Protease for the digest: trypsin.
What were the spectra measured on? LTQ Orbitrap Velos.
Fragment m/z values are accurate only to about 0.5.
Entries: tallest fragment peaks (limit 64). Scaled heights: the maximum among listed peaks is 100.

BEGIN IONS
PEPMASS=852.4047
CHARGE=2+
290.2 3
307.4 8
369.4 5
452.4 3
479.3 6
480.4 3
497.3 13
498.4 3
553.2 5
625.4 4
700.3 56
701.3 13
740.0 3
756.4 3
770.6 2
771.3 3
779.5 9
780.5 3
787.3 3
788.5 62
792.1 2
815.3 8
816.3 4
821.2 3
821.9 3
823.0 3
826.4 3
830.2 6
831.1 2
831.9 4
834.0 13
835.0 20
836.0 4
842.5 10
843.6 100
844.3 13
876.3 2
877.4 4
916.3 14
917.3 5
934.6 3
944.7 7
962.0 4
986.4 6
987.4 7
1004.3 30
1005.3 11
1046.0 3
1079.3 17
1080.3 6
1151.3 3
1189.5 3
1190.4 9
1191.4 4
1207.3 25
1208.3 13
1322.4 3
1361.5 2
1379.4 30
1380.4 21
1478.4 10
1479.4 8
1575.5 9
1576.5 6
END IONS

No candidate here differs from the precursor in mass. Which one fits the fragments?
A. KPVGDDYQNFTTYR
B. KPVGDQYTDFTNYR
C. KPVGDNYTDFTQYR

KPVGDQYTDFTNYR, labeled B. Ion matches (b and y): 9 for A, 17 for B and 8 for C.

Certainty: confident
Peak assignments:
mz,ion
497.3,b5
498.4,b5 13C
553.2,y4
700.3,y5
701.3,y5 13C
740.0,y12++
771.3,b7-NH3
779.5,y13-H2O++
788.5,y13++ or b7
815.3,y6
816.3,y6 13C
843.6,precursor-H2O++
844.3,precursor-NH3++
916.3,y7
917.3,y7 13C
986.4,b9-H2O
987.4,b9-NH3
1004.3,b9
1005.3,b9 13C
1079.3,y8
1080.3,y8 13C
1151.3,b10
1189.5,y9-H2O
1190.4,y9-NH3
1191.4,y9-NH3 13C
1207.3,y9
1208.3,y9 13C
1322.4,y10
1361.5,y11-H2O
1379.4,y11
1380.4,y11 13C
1478.4,y12
1479.4,y12 13C
1575.5,y13
1576.5,y13 13C